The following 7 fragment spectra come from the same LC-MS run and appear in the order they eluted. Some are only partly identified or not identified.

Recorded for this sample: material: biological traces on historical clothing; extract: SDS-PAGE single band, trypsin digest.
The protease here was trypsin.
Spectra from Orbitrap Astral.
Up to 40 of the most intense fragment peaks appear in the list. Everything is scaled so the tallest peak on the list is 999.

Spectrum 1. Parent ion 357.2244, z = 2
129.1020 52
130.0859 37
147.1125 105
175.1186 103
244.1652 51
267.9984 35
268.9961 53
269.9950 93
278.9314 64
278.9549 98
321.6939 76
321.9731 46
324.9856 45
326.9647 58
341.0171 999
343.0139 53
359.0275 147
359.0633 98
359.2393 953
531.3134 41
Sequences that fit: not identified

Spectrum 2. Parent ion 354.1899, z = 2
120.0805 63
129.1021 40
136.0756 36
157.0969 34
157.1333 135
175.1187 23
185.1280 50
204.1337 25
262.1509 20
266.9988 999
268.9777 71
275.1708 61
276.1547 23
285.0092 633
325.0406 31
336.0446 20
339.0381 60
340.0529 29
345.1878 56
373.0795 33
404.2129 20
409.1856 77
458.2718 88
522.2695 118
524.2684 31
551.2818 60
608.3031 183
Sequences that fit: {"VGFEAGK": "probable"}
Matched peaks: imm F = 120.0805, a2 = 129.1021, b2 = 157.0969, y2 = 204.1337, y3 = 275.1708, prec-H2O++ = 345.1878, y4 = 404.2129, y5 = 551.2818, y6 = 608.3031

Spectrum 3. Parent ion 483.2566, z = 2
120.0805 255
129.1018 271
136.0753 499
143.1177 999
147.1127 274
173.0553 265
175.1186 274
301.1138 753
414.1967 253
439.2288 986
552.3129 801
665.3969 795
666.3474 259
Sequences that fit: {"DGQLIYTR": "probable"}
Matched peaks: imm Y = 136.0753, b2 = 173.0553, y1 = 175.1186, b3 = 301.1138, b4 = 414.1967, y3 = 439.2288, y4 = 552.3129, y5 = 665.3969

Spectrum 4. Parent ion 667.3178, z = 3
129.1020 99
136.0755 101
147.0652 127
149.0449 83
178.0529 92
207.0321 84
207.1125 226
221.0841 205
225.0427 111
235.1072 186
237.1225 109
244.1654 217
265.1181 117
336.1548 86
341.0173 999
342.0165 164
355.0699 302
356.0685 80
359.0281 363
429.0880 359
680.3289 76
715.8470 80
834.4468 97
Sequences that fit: {"SFTYAASSSTYGDHPALPK": "probable"}
Matched peaks: y1-H2O = 129.1020, imm Y = 136.0755, a2 = 207.1125, b2 = 235.1072, y2 = 244.1654, b3 = 336.1548, y13++ = 680.3289, y14++ = 715.8470, y8 = 834.4468

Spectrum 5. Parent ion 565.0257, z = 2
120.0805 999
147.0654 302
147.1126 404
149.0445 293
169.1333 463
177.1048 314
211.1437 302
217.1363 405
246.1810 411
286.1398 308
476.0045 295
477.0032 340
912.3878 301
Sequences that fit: no peptide assigned

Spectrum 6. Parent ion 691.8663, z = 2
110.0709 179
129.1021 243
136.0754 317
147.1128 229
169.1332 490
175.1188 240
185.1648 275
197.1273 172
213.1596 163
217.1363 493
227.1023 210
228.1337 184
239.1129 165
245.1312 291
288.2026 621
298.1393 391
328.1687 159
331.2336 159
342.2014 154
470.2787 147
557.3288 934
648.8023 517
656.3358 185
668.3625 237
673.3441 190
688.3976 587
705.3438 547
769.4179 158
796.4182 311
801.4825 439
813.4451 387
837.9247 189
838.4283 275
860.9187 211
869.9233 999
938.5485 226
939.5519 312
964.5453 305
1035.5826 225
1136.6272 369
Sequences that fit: no peptide assigned
Several fragments fit a peptide of similar m/z: ERGVDVLEM[Oxidation]HNLLTDIVQQPEALK, charge 4, m/z 691.61; its peaks: y1 = 147.1128, y3 = 331.2336, y5 = 557.3288, b6 = 656.3358, b7 = 769.4179, y7 = 813.4451

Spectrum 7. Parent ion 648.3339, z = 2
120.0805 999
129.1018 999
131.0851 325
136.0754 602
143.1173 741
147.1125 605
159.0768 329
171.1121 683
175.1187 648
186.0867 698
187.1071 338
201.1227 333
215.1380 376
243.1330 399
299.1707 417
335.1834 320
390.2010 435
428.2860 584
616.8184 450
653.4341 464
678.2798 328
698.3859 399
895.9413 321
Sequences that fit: unidentified